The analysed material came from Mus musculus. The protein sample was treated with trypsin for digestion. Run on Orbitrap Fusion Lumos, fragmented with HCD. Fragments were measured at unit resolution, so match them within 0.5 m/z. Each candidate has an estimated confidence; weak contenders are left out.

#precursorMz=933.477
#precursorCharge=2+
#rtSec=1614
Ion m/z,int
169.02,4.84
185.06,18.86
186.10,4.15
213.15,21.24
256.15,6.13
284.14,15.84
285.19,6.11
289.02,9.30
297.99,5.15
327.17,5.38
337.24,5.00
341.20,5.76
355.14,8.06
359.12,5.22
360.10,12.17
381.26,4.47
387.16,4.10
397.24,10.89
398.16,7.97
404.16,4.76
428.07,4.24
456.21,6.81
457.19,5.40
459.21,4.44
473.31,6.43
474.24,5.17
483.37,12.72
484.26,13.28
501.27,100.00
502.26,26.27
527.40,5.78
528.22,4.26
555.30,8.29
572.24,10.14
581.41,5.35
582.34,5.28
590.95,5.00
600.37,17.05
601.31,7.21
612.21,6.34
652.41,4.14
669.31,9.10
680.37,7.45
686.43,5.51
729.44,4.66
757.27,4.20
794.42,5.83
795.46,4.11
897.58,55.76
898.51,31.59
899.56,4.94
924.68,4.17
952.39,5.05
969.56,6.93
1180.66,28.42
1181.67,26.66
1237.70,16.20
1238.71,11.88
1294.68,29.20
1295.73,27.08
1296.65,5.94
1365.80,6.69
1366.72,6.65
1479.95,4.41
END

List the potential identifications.
1. VLACNAGGPGEPAEVPGTVK, 99%

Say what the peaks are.
| m/z | ion |
|---|---|
| 185.06 | a2 |
| 213.15 | b2 |
| 256.15 | a3 |
| 284.14 | b3 |
| 387.16 | b4 |
| 404.16 | y4 |
| 473.31 | a5 |
| 483.37 | y5-H2O or b5-H2O |
| 484.26 | b5-NH3 or y5-NH3 |
| 501.27 | y5 or b5 |
| 555.30 | b6-NH3 |
| 572.24 | b6 |
| 590.95 | y12++ |
| 600.37 | y6 |
| 612.21 | b7-NH3 |
| 669.31 | b8-NH3 |
| 686.43 | b8 |
| 729.44 | y7 |
| 897.58 | y9 |
| 898.51 | y9 13C |
| 952.39 | b11-NH3 |
| 969.56 | b11 |
| 1180.66 | y12 |
| 1181.67 | y12 13C |
| 1237.70 | y13 |
| 1238.71 | y13 13C |
| 1294.68 | y14 |
| 1295.73 | y14 13C |

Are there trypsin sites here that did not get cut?
No missed cleavages.

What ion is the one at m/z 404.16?
m/z 404.16 is y4: the last 4 residues (GTVK), charge 1+.